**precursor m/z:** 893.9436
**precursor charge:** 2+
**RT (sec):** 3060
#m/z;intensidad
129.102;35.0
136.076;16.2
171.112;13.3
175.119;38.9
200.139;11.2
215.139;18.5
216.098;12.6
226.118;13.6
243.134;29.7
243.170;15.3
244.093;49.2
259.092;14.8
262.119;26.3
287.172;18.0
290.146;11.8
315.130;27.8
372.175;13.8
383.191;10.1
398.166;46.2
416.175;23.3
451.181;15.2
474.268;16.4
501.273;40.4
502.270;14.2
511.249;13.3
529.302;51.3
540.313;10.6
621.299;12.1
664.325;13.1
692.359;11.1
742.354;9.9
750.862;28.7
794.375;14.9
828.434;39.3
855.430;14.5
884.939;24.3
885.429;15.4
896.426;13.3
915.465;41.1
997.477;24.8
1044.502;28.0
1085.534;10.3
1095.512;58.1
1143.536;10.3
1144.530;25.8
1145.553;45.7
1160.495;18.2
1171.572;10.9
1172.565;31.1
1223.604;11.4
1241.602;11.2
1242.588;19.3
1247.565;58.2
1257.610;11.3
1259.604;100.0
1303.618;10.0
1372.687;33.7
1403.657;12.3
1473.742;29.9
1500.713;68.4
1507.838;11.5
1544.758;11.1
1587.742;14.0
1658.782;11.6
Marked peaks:
1500.71: y13
1247.57: y10
175.12: y1
750.86: y13^2+
997.48: y8
884.94: precursor-H2O^2+
287.17: b3
136.08: imm. Y
885.43: precursor-NH3^2+
794.38: y14^2+
1587.74: y14
896.43: y7
511.25: b10-NH3^2+
1403.66: y12
621.30: y5
290.15: y2
1658.78: y15
200.14: b2
540.31: b6
742.35: y13-NH3^2+
Proposed sequence: KASPGVSYTFQSLMDR (very strong)
Modified residues: none
Formula: C78H123N21O25S
Monoisotopic mass: 1785.8720 Da
Precursor error: +0.4 ppm
Explained intensity: 28%
Stretches of unproven order: G5-V6, S7-Y8, F10-Q11, S12-M14
Probably mixed in: ENATINTESPAWAIDR (2+, m/z 894.44): b2 244.09, b3 315.13, b4 416.18, y4 474.27, y7 828.43, y8 915.47, y9 1044.50, y10 1145.55, y11 1259.60, y12 1372.69, y14 1544.76

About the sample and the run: The sample was obtained from Maribacter sp. MAR_2009_72. Conditions of this sample: strain: MAR_2009_72 (DSM 29384); material: cells; medium: HaHa_100V with 0.3 g/L casamino acids; treatment: galactose; dose: 2 g/L; time: harvest at OD600 0.25. Protein cleavage by trypsin. Precursors were fragmented using HCD; instrument: Q Exactive HF.